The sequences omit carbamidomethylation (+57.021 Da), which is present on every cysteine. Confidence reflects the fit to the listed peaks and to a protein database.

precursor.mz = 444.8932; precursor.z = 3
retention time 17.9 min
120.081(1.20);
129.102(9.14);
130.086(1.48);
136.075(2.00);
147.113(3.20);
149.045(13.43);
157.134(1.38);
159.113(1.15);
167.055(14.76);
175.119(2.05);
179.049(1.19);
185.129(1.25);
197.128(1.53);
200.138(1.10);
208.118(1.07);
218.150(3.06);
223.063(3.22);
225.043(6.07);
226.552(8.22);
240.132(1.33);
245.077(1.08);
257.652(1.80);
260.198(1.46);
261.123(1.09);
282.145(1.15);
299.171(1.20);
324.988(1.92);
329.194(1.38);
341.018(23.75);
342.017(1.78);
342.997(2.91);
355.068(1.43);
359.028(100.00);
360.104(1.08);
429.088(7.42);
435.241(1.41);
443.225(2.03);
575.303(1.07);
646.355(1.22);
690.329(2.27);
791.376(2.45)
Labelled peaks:
y1 +K 147.113
y2 +A 218.150
y5 +EDI 575.303
y6 +D 690.329
y7 +T 791.376
b4 443.225
y1-H2O 129.102
y1-NH3 130.086
y2-H2O 200.138
Match: GKQEVTDEDIAK, fairly high
Mods: none
Backbone bonds with an ion: 6 of 11
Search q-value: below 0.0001
Protein: ATPase with chaperone activity, ATP-binding subunit (Ferpe_0227, H9UA35)
Location: 407-418
Organism: Fervidobacterium pennivorans
Specificity: one end was not made by the enzyme

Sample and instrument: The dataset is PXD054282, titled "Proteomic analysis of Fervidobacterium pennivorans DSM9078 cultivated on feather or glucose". The sample comes from Fervidobacterium pennivorans DSM 9078. Recorded for this sample: strain: DSM 9078; genome: CP003260. Protein cleavage by trypsin. For these measurements the instrument was Orbitrap Exploris 480.